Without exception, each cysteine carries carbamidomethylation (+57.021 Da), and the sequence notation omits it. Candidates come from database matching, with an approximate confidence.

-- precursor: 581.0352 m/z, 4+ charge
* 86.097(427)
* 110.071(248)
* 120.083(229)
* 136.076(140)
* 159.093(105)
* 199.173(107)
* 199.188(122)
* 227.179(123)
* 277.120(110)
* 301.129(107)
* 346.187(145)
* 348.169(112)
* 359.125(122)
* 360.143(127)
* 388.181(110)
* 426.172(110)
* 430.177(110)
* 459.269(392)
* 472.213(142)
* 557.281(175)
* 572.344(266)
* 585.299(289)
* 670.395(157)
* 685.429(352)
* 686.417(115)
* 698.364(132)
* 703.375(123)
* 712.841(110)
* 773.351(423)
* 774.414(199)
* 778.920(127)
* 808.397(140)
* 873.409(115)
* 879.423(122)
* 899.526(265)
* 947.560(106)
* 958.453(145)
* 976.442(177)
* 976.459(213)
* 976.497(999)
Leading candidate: LIDWGLAEFYHPAQEYNVR [0.90]
Mods: none; Monoisotopic mass: 2320.1277 Da; Mass error: -6.9 ppm; Bonds covered: 6 of 18; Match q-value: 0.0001; From protein: Casein kinase II subunit alpha' (CSNK2A2, P19784); Position in protein: 174-192
Peak assignments: y6 = 808.397, y7 = 879.423, y8 = 976.497, y9^2 = 557.281, b2 = 227.179, b5 = 585.299, b12-H2O^2 = 712.841, b16-H2O^2 = 958.453, int. EF = 277.120, int. YH = 301.129, imm(L/I) = 86.097, imm(H) = 110.071, imm(F) = 120.083, imm(Y) = 136.076, imm(W) = 159.093

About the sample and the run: Species of origin: Homo sapiens. Digestion: trypsin. Measured on TripleTOF 5600.